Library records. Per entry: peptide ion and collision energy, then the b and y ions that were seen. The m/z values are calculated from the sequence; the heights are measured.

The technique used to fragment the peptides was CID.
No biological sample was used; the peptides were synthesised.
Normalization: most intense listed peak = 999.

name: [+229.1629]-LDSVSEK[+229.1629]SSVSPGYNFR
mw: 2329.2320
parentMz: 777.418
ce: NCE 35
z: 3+
  322.187|44 "y2"
  343.254|244 "b1"
  436.230|44 "y3"
  458.281|999 "b2"
  545.313|200 "b3"
  599.294|44 "y4"
  644.382|311 "b4"
  656.315|67 "y5"
  731.414|311 "b5"
  735.899|555 "y11++"
  745.927|621 "b10++"
  753.368|644 "y6"
  789.443|533 "b11++"
  800.420|133 "y12++"
  837.969|67 "b12++"
  840.400|599 "y7"
  843.936|311 "y13++"
  860.456|377 "b6"
  866.480|266 "b13++"
  893.470|111 "y14++"
  936.986|866 "y15++"
  939.468|244 "y8"
  948.012|266 "b14++"
  994.500|355 "y16++"
  1005.033|555 "b15++"
  1026.500|244 "y9"
  1078.567|688 "b16++"
  1113.532|311 "y10"
  1217.714|22 "b7"
  1470.790|22 "y11"
  1490.847|22 "b10"
  1577.879|44 "b11"
$$$$

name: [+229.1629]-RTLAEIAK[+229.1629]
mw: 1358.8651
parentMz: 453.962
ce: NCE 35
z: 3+
  244.163|54 "b2++"
  280.702|54 "y3++"
  300.705|54 "b3++"
  336.224|189 "b4++"
  345.223|405 "y4++"
  376.276|432 "y1"
  380.742|81 "y5++"
  386.271|81 "b1"
  400.745|999 "b5++"
  437.284|162 "y6++"
  447.313|702 "y2"
  492.806|135 "b7++"
  560.397|297 "y3"
  600.403|81 "b3"
  671.440|54 "b4"
  689.440|54 "y4"
  800.483|81 "b5"
$$$$

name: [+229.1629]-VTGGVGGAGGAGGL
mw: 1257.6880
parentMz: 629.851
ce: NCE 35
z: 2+
  246.145|143 "y3"
  317.182|82 "y4"
  329.239|204 "b1"
  374.203|143 "y5"
  430.286|163 "b2"
  431.225|510 "y6"
  487.308|102 "b3"
  502.262|143 "y7"
  544.329|122 "b4"
  559.283|245 "y8"
  643.398|836 "b5"
  700.419|306 "b6"
  715.373|143 "y10"
  757.441|204 "b7"
  772.395|82 "y11"
  828.478|999 "b8"
  829.416|285 "y12"
  885.499|387 "b9"
  930.464|367 "y13"
  942.521|224 "b10"
  1013.558|591 "b11"
  1070.579|82 "b12"
  1127.601|82 "b13"
$$$$

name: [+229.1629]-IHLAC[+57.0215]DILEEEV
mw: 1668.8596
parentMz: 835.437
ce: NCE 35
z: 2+
  343.254|20 "b1"
  470.250|200 "b6++"
  480.313|60 "b2"
  505.214|10 "y4"
  526.792|200 "b7++"
  583.334|160 "b8++"
  593.397|80 "b3"
  618.298|30 "y5"
  647.855|430 "b9++"
  664.434|60 "b4"
  712.376|599 "b10++"
  731.382|20 "y6"
  776.898|999 "b11++"
  824.465|20 "b5"
  939.492|110 "b6"
  1006.440|10 "y8"
  1052.576|230 "b7"
  1077.477|30 "y9"
  1165.660|190 "b8"
  1190.561|10 "y10"
  1294.703|90 "b9"
  1327.620|20 "y11"
  1423.745|20 "b10"
$$$$

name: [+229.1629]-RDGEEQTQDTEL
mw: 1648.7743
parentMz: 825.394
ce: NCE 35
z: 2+
  472.735|10 "b6++"
  501.298|70 "b2"
  523.259|10 "b7++"
  558.320|10 "b3"
  587.289|80 "b8++"
  644.802|999 "b9++"
  687.362|70 "b4"
  695.326|100 "b10++"
  706.325|20 "y6"
  759.847|360 "b11++"
  944.464|30 "b6"
  1045.511|20 "b7"
  1149.491|10 "y10"
  1173.570|20 "b8"
  1288.597|20 "b9"
$$$$

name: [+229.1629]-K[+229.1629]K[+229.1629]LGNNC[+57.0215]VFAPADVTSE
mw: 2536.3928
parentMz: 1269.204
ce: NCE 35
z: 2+
  587.428|30 "b1"
  718.325|110 "y7"
  789.362|40 "y8"
  801.492|210 "b8++"
  875.026|360 "b9++"
  910.545|709 "b10++"
  936.431|20 "y9"
  944.686|50 "b2"
  959.071|20 "b11++"
  994.590|110 "b12++"
  1052.103|999 "b13++"
  1057.770|70 "b3"
  1101.637|120 "b14++"
  1114.792|30 "b4"
  1152.161|120 "b15++"
  1195.530|70 "y11"
  1228.834|80 "b5"
  1342.877|50 "b6"
  1502.908|30 "b7"
  1601.976|100 "b8"
  1749.045|150 "b9"
  1820.082|250 "b10"
  1950.979|10 "y16"
$$$$

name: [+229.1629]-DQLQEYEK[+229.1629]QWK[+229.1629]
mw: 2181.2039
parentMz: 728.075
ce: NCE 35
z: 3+
  345.197|377 "b1"
  376.276|302 "y1"
  473.256|189 "b2"
  524.339|923 "y4++"
  562.355|339 "y2"
  586.340|283 "b3"
  588.861|170 "y5++"
  670.392|999 "y6++"
  690.414|264 "y3"
  714.398|226 "b4"
  734.914|75 "y7++"
  746.906|509 "b8++"
  798.943|189 "y8++"
  810.935|659 "b9++"
  843.441|434 "b5"
  855.485|396 "y9++"
  903.975|320 "b10++"
  919.514|584 "y10++"
  1006.504|170 "b6"
  1047.672|57 "y4"
  1135.547|358 "b7"
  1176.714|57 "y5"
$$$$

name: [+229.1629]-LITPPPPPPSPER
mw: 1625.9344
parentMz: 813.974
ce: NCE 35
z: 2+
  343.254|240 "b1"
  390.206|10 "y7++"
  438.732|30 "y8++"
  456.338|330 "b2"
  487.259|10 "y9++"
  535.785|40 "y10++"
  557.386|619 "b3"
  585.299|10 "y5"
  654.439|10 "b4"
  682.352|30 "y6"
  751.492|10 "b5"
  779.405|40 "y7"
  876.457|80 "y8"
  973.510|140 "y9"
  1070.563|999 "y10"
  1171.611|300 "y11"
  1226.735|20 "b10"
  1284.695|150 "y12"
  1452.830|20 "b12"
$$$$

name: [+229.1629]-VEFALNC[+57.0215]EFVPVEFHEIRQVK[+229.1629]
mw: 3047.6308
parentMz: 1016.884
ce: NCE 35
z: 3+
  329.239|81 "b1"
  376.276|210 "y1"
  380.256|16 "y4++"
  436.798|48 "y5++"
  458.281|177 "b2"
  475.344|64 "y2"
  569.848|64 "y7++"
  603.403|16 "y3"
  605.350|161 "b3"
  643.383|306 "y8++"
  676.387|322 "b4"
  707.904|64 "y9++"
  757.438|32 "y10++"
  759.504|64 "y4"
  789.471|290 "b5"
  805.964|999 "y11++"
  855.499|193 "y12++"
  872.588|97 "y5"
  903.514|258 "b6"
  929.033|193 "y13++"
  993.554|97 "y14++"
  1001.630|48 "y6"
  1024.511|16 "b15++"
  1063.544|81 "b7"
  1073.569|145 "y15++"
  1089.032|48 "b16++"
  1130.591|258 "y16++"
  1138.689|64 "y7"
  1145.574|81 "b17++"
  1187.133|48 "y17++"
  1192.587|161 "b8"
  1222.651|274 "y18++"
  1223.625|145 "b18++"
  1285.758|81 "y8"
  1287.654|64 "b19++"
  1296.186|290 "y19++"
  1337.188|177 "b20++"
  1339.655|145 "b9"
  1360.707|290 "y20++"
  1414.800|64 "y9"
  1438.724|500 "b10"
  1513.869|16 "y10"
  1610.922|210 "y11"
  1634.845|16 "b12"
  1709.990|48 "y12"
  1763.888|48 "b13"
$$$$

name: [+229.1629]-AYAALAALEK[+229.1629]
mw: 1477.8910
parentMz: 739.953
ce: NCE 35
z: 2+
  301.207|330 "b1"
  376.276|839 "y1"
  437.284|20 "y6++"
  464.271|480 "b2"
  472.803|40 "y7++"
  505.318|529 "y2"
  508.321|20 "y8++"
  535.308|659 "b3"
  606.345|859 "b4"
  618.402|689 "y3"
  689.440|889 "y4"
  719.429|999 "b5"
  760.477|929 "y5"
  790.466|849 "b6"
  861.503|729 "b7"
  873.561|589 "y6"
  944.598|480 "y7"
  974.587|310 "b8"
  1015.635|450 "y8"
  1103.630|420 "b9"
  1178.698|490 "y9"
$$$$